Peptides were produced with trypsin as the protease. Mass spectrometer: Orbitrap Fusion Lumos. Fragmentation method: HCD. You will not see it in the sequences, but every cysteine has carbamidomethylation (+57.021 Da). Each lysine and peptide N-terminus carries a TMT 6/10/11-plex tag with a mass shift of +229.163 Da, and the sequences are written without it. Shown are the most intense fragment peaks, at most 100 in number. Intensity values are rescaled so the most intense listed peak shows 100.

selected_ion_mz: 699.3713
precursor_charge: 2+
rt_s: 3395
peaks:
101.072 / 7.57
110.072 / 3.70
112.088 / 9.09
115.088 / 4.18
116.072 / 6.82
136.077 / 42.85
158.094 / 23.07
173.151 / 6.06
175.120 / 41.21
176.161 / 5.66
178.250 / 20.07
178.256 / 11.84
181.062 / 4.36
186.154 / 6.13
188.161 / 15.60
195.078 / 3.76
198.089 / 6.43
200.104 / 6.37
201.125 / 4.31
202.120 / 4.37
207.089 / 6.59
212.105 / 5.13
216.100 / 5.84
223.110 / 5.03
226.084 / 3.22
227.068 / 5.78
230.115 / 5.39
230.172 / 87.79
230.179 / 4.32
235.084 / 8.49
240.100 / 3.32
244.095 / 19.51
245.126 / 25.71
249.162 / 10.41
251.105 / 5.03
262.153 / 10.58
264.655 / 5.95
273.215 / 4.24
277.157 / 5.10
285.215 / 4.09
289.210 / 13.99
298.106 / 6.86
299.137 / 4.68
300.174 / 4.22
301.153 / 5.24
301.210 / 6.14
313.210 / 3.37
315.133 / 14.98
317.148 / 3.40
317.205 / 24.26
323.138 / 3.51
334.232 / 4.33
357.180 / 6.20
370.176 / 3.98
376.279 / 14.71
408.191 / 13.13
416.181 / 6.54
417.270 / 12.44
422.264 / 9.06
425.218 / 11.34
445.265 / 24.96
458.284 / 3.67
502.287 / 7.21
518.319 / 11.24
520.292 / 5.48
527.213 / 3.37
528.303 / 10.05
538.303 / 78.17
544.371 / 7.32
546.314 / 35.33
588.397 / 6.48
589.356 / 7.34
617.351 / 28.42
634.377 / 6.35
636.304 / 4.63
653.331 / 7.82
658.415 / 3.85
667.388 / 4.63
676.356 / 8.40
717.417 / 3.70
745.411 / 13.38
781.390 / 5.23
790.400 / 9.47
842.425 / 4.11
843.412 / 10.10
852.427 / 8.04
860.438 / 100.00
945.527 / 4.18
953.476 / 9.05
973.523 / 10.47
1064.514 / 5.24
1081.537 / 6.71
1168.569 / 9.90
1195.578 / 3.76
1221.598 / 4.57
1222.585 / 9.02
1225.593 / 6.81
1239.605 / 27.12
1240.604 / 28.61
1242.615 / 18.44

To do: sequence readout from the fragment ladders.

The uncharged mass of the precursor at m/z 699.3713 (2+) is 1396.728 Da.

Here is the y series, read from the C-terminus and starting from water plus a proton (19.018):
y1 175.120: +156.102 = R
y2 262.153: +87.033 = S
y3 425.218: +163.065 = Y
y4 538.303: +113.085 = L/I
y5 653.331: +115.028 = D
y6 781.390: +128.059 = Q
y7 852.427: +71.037 = A
y8 953.476: +101.049 = T
y9 1081.537: +128.061 = Q
Delta (MH+ - last y): 316.20 = S with the terminal +229.16

b ions in order from the N-terminus, measured from a proton (1.007):
b1 317.205: +316.198 = S with the terminal +229.16
b2 445.265: +128.060 = Q
b3 546.314: +101.049 = T
b4 617.351: +71.037 = A
b5 745.411: +128.060 = Q
b6 860.438: +115.027 = D
b7 973.523: +113.085 = L/I
Spacing between the final b ion and MH+ minus water: 406.20 = an unread stretch

Assigned peptide SQTAQDLYSR, theoretical mass 1396.715 Da. The mass differences alone cannot distinguish L from I.

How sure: firm, 99%
Peak identities: 175.12 [y1], 262.15 [y2], 425.22 [y3], 538.30 [y4], 653.33 [y5], 781.39 [y6], 852.43 [y7], 953.48 [y8], 1081.54 [y9], 317.21 [b1], 445.27 [b2], 546.31 [b3], 617.35 [b4], 745.41 [b5], 860.44 [b6], 973.52 [b7], 158.09 [y1-NH3], 245.13 [y2-NH3], 408.19 [y3-NH3], 520.29 [y4-H2O], 636.30 [y5-NH3], 1064.51 [y9-NH3], 528.30 [b3-H2O], 842.43 [b6-H2O], 843.41 [b6-NH3], 289.21 [a1], 417.27 [a2], 518.32 [a3], 589.36 [a4], 717.42 [a5], 945.53 [a7], 200.10 [int AQ], 202.12 [int QT-CO], 212.11 [int QT-H2O], 216.10 [int QD-CO], 223.11 [int YS-CO], 230.12 [int QT], 244.10 [int QD], 249.16 [int LY-CO], 251.11 [int YS], 277.16 [int LY], 301.15 [int QTA], 315.13 [int AQD], 357.18 [int QDL], 416.18 [int TAQD], 101.07 [imm. Q], 112.09 [imm. R-NH3], 136.08 [imm. Y], 230.17 [intact tag]